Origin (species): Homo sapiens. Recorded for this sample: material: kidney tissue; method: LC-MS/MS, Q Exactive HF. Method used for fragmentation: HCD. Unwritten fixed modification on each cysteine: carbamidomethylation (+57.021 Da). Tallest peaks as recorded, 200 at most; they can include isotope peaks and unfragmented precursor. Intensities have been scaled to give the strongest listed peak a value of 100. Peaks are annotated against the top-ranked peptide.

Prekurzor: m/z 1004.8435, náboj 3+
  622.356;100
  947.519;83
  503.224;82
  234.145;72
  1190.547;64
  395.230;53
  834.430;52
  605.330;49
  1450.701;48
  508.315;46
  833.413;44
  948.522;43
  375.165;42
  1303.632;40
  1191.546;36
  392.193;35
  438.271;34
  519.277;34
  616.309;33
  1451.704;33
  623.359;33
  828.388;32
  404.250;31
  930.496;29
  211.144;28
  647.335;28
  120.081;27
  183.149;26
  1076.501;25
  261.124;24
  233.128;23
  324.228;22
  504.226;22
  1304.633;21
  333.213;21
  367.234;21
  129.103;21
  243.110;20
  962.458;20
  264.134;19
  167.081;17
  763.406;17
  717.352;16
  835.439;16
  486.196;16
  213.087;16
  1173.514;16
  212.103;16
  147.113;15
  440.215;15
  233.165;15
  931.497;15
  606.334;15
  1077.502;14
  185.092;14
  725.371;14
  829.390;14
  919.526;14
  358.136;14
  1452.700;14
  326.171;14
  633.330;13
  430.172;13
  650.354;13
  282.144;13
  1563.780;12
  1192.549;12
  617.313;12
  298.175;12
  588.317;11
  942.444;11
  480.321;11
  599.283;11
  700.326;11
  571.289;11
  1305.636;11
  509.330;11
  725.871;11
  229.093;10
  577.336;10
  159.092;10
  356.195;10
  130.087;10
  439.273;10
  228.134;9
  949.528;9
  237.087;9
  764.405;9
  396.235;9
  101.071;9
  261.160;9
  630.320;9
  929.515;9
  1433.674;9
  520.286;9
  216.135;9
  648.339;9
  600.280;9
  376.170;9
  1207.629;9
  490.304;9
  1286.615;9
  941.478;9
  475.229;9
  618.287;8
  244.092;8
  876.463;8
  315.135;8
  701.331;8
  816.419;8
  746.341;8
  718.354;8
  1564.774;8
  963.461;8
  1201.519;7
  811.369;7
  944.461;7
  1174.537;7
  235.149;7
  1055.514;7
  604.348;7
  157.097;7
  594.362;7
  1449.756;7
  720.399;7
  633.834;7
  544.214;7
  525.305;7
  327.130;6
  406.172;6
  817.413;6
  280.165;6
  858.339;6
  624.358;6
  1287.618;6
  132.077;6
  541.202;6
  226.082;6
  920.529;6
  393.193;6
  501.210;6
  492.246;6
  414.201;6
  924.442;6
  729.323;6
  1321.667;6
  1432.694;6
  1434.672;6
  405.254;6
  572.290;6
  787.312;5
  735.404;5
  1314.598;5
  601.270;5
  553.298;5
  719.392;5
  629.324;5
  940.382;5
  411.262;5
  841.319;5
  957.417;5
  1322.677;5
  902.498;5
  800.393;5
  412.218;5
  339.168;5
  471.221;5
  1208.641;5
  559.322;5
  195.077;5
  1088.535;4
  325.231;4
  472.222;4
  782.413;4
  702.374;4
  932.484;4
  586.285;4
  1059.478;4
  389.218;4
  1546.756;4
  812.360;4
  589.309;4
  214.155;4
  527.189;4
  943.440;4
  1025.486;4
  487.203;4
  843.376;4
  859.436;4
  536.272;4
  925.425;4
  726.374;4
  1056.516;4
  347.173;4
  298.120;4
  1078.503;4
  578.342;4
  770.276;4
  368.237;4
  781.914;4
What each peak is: immonium Q (101.071), immonium F (120.081), y1-H2O (129.103), y1-NH3 (130.087), y1 (147.113), a2 (157.097), immonium W (159.092), b2-H2O (167.081), int(PI-CO) (183.149), b2 (185.092), int(PI) (211.144), int(NP) (212.103), int(PD) (213.087), y2-H2O (216.135), int(NE-H2O) (226.082), int(LN) (228.134), int(NN) (229.093), int(PY-CO) (233.128), int(LF-CO) (233.165), y2 (234.145), y2 isotope (235.149), int(NQ) (243.110), int(NE) (244.092), int(PY) (261.124), int(LF) (261.160), b3-H2O (264.134), int(SPI-H2O) (280.165), b3 (282.144), int(SPI) (298.175), int(PIL) (324.228), int(PIL) isotope (325.231), int(PDI) (326.171), int(NPD) (327.130), y3 (333.213), int(NQL) (356.195), int(NNE) (358.136), a4 (367.234), a4 isotope (368.237), int(PYN) (375.165), int(PYN) isotope (376.170), int(QLF) (389.218), b4 (395.230), b4 isotope (396.235), y4 (404.250), y4 isotope (405.254), int(YNQ) (406.172), int(SPIL) (411.262), int(QDAV) (414.201), int(NEW) (430.172), int(PILN) (438.271), int(PILN) isotope (439.273), int(LNPD) (440.215), int(INNE) (471.221), a5 (480.321), b5-H2O (490.304), int(WQDA) (501.210), int(PYNQ) (503.224), int(PYNQ) isotope (504.226), b5 (508.315), y5 (519.277), int(NNEW) (544.214), int(PDIPY) (586.285), a6 (594.362), b6-H2O (604.348), b6-NH3 (605.330), b6-NH3 isotope (606.334), int(PYNQL) (616.309), int(PYNQL) isotope (617.313), b6 (622.356), b6 isotope (623.359), b6 2nd isotope (624.358), y6-H2O (629.324), y6 (647.335), y6 isotope (648.339), int(PILNPD) (650.354), int(PDIPYN) (700.326), int(PDIPYN) isotope (701.331), b8-H2O (816.419), y7 (833.413), b8 (834.430), b8 isotope (835.439), a9 (919.526), a9 isotope (920.529), b9-H2O (929.515), b9-NH3 (930.496), b9-NH3 isotope (931.497), b9 (947.519), b9 isotope (948.522), b9 2nd isotope (949.528), y8 (962.458), y8 isotope (963.461), y9-NH3 (1059.478), y9 (1076.501), y9 isotope (1077.502), y9 2nd isotope (1078.503), y10-NH3 (1173.514), y10 (1190.547), y10 isotope (1191.546), y10 2nd isotope (1192.549), b11 (1207.629), b11 isotope (1208.641), y11 (1303.632), y11 isotope (1304.633), y11 2nd isotope (1305.636), y12-NH3 (1433.674), y12-NH3 isotope (1434.672), y12 (1450.701), y12 isotope (1451.704), y12 2nd isotope (1452.700), y13-NH3 (1546.756), y13 (1563.780), y13 isotope (1564.774)
Leading candidate: PSPILNPDIPYNQLFINNEWQDAVSK, probability 99%
Modified residues: none; Formula: C138H206N34O42; Explained intensity: 77%; Protein: Aldehyde dehydrogenase X, mitochondrial (ALDH1B1, P30837); Protein's organism: Homo sapiens; Neutral mass: 3011.509 Da; Residues whose order the peaks leave open: P1-S2, P7-D8, P10-Y11, N12-Q13